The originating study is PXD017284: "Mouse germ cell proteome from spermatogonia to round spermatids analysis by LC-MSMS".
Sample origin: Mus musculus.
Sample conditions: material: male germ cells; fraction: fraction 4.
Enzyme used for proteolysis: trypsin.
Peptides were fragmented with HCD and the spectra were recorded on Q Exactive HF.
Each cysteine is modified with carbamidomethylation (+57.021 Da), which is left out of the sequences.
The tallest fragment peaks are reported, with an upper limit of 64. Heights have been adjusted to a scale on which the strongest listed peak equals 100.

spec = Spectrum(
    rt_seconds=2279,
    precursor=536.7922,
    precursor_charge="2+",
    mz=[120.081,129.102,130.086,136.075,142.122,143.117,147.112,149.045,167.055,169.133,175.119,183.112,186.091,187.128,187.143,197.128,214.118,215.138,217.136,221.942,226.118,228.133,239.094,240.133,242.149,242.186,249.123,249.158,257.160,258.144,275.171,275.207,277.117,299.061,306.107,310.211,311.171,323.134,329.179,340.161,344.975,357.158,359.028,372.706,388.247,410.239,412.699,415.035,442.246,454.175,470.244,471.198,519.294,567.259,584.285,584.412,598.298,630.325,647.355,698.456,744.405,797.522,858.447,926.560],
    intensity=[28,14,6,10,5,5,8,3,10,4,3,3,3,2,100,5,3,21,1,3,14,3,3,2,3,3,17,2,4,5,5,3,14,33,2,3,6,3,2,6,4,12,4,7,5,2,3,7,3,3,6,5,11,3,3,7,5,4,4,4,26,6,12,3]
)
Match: TLNPQMLQK 99%
Error: -4.5 ppm
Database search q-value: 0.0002
Species: Mus musculus
Measured neutral mass: 1071.570 Da
Residues whose order the peaks leave open: T1-L2, M6-L7
Fragment assignments: 187.143: a2, 744.405: y6, 215.138: b2, 129.102: y1-H2O, 226.118: internal PQ, 357.158: internal PQM, 858.447: y7, 519.294: y4, 147.112: y1, 372.706: y6²⁺, 470.244: internal PQML, 340.161: internal NPQ, 311.171: b3-H2O, 130.086: y1-NH3, 471.198: internal NPQM, 275.171: y2, 197.128: b2-H2O, 258.144: y2-NH3, 598.298: internal PQMLQ, 257.160: y2-H2O, 630.325: y5-NH3, 647.355: y5, 228.133: internal LN, 242.149: internal LQ, 329.179: b3
Further peaks fit a co-eluting peptide: FEVNPVLKK (2+), giving 275.207: y2, 277.117: b2, 584.412: y5, 698.456: y6, 797.522: y7, 926.560: y8